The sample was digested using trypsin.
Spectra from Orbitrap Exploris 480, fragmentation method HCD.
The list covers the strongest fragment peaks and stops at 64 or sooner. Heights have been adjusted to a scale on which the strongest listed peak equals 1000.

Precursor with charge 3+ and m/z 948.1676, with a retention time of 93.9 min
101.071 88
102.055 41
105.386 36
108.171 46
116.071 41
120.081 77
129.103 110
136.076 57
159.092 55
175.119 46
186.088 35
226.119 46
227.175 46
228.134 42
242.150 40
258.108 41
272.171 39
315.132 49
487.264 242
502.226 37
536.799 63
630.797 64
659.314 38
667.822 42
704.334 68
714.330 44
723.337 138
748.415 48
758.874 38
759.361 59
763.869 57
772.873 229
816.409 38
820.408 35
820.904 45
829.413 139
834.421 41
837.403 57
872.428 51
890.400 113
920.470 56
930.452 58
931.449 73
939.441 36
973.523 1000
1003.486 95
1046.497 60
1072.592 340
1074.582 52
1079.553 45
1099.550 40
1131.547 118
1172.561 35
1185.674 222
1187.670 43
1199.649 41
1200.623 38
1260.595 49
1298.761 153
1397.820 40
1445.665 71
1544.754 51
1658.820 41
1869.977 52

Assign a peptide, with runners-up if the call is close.
GERVFDGELQEGQVLIVPQNFAVAAR (confidence 99%)

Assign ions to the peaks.
101.07 (immonium Q), 102.06 (immonium E), 120.08 (immonium F), 175.12 (y1), 186.09 (internal-GQ), 226.12 (internal-PQ), 227.18 (internal-LI), 228.13 (internal-QV), 242.15 (internal-LQ), 258.11 (internal-QE), 315.13 (internal-QEG), 487.26 (y9 2+), 536.80 (y10 2+), 630.80 (b11 2+), 659.31 (b12 2+), 704.33 (b6), 714.33 (b13-H2O 2+), 723.34 (b13 2+), 748.42 (y7), 763.87 (b14-H2O 2+), 772.87 (b14 2+), 820.41 (b15-H2O 2+), 820.90 (b15-NH3 2+), 829.41 (b15 2+), 890.40 (b8), 973.52 (y9), 1003.49 (b9), 1072.59 (y10), 1131.55 (b10), 1185.67 (y11), 1260.60 (b11), 1298.76 (y12), 1397.82 (y13), 1445.67 (b13), 1544.75 (b14), 1869.98 (b17)